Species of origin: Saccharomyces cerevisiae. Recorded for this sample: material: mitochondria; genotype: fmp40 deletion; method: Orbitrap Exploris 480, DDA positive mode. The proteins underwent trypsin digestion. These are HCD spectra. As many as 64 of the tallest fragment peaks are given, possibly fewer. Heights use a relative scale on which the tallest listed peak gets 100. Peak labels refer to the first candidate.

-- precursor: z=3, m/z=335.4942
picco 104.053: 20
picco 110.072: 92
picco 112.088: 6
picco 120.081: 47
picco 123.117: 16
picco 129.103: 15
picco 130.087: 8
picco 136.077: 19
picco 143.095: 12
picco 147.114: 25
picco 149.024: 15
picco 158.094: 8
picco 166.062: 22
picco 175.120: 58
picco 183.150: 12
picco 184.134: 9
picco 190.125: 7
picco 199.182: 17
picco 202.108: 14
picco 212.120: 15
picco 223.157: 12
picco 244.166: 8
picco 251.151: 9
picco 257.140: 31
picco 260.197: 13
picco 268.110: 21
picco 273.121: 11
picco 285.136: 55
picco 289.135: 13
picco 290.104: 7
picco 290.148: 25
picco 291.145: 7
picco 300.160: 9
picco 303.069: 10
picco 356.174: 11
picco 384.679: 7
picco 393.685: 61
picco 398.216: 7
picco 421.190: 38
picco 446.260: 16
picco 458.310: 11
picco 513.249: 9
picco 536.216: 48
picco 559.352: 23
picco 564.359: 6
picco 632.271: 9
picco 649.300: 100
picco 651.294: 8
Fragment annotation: imm. M at 104.053; imm. H at 110.072; imm. R-NH3 at 112.088; imm. F at 120.081; y1-NH3+ at 158.094; y1+ at 175.120; internal HL-CO at 223.157; internal HL at 251.151; internal FH-CO at 257.140; y2-NH3+ at 273.121; internal FH at 285.136; y2+ at 290.148; b3+ at 356.174; y6-H2O++ at 384.679; y6++ at 393.685; y3+ at 421.190; internal FHLD at 513.249; y4+ at 536.216; y5-NH3+ at 632.271; y5+ at 649.300
Call: AFHLDMDR, secure, 99%
Elemental formula: C43H65N13O13S | Mass error: +6.2 ppm | Share of listed intensity explained: 64% | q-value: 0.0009 | From protein: Protein CBP3, mitochondrial (CBP3, P21560) | Taxon: Saccharomyces cerevisiae | Measured neutral mass: 1003.461 Da